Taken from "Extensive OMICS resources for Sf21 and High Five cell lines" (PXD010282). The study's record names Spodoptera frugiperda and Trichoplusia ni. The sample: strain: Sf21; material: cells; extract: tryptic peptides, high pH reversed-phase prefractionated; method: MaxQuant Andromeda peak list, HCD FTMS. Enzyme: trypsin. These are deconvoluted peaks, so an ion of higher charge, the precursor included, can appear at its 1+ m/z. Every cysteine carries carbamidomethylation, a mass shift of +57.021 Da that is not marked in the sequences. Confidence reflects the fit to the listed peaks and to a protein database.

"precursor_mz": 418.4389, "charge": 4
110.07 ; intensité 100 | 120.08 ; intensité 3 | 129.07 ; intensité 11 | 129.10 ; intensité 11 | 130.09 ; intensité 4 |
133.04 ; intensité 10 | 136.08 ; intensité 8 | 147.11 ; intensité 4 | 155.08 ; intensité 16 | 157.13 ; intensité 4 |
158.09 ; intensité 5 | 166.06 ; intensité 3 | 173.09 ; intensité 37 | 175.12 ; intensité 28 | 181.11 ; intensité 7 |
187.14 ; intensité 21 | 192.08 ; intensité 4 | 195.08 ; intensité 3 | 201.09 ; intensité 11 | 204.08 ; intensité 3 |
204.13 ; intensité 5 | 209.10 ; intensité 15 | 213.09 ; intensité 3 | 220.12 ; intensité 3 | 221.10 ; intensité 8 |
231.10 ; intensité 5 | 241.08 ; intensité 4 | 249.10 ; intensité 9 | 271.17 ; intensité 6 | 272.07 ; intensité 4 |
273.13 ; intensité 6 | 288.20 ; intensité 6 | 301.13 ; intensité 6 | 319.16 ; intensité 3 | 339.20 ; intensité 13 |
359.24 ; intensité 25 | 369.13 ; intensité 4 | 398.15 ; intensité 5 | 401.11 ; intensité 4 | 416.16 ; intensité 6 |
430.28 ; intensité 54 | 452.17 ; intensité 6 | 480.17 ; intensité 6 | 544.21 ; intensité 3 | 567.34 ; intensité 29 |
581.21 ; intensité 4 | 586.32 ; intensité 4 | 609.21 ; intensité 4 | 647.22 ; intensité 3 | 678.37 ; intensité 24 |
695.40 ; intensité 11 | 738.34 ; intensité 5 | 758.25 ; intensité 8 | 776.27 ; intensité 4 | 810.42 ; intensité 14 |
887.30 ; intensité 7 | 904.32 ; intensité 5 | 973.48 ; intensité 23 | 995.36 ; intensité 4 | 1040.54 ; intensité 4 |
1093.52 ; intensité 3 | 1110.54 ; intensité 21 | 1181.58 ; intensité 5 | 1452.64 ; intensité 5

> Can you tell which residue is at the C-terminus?
R, that is, arginine.

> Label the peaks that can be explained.
ion	m/z
y1 +R	175.12
y2 +I	288.20
y3 +A	359.24
y4 +A	430.28
y5 +H	567.34
y6 +Q	695.40
y7 +D	810.42
y8 +Y	973.48
y9 +H	1110.54
y10 +A	1181.58
b2 +AE	201.09
y1-NH3	158.09
y2-NH3	271.17
y6-NH3	678.37
y9-NH3	1093.52
y12-H2O	1452.64
a2	173.09
internal AH-CO	181.11
internal AH	209.10
internal HY-CO	273.13
internal HY	301.13
internal CAH	369.13
internal HYD	416.16
internal HYDQ	544.21
immonium H	110.07
immonium C(cam)	133.04
immonium Y	136.08

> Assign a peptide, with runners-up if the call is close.
- AEECAHYDQHAAIR	0.99

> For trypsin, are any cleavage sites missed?
Missed cleavages: none.